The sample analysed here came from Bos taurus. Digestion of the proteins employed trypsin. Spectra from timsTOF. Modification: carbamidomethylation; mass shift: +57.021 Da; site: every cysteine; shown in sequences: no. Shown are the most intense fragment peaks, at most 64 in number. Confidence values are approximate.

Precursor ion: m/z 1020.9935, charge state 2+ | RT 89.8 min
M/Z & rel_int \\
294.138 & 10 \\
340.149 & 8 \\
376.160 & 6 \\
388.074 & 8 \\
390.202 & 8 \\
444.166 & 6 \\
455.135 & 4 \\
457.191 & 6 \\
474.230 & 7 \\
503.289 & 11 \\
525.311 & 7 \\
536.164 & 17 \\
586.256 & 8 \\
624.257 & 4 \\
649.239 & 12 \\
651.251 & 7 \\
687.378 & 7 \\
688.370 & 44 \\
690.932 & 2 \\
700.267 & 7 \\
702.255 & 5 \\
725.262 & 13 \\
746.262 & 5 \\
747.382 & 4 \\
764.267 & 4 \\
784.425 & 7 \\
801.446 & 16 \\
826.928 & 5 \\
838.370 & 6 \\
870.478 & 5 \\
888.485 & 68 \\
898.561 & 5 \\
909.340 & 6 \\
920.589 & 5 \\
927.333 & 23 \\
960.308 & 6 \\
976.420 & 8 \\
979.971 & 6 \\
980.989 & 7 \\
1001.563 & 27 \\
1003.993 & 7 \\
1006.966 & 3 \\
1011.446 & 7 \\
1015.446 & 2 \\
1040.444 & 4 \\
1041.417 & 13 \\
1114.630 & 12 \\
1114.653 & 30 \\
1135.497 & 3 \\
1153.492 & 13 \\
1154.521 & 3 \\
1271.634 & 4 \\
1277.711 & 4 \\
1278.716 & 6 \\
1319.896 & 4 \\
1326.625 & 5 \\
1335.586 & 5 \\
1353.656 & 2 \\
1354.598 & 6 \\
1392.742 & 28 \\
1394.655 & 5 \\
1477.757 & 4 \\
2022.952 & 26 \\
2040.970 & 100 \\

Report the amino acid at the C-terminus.
Arginine, R.

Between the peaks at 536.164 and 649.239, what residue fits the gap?
The separation is 113.075, consistent with leucine or isoleucine (L/I) at residue mass 113.084.

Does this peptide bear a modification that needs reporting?
Yes (oxidation on M5).

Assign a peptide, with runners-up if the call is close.
SDADM(ox)LDYLLSLGQISQR - 0.99

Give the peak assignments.
y3 = 390.20, y4 = 503.29, b5 = 536.16, b6 = 649.24, y6 = 688.37, b7-H2O = 746.26, b7 = 764.27, y7-NH3 = 784.43, y7 = 801.45, y14^2 = 826.93, y8-H2O = 870.48, y8 = 888.49, b8-H2O = 909.34, b8 = 927.33, b9-CH4SO = 976.42, y9 = 1001.56, y10 = 1114.65, b10-H2O = 1135.50, b10 = 1153.49, y11 = 1277.71, y11+i = 1278.72, b12-H2O = 1335.59, y12 = 1392.74, parent = 2040.97

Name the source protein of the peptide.
Protein FAM151A (FAM151A, F1N3E9), residues 49 to 66.

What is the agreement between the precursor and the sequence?
Expected m/z 1020.9990; deviation -5.3 ppm.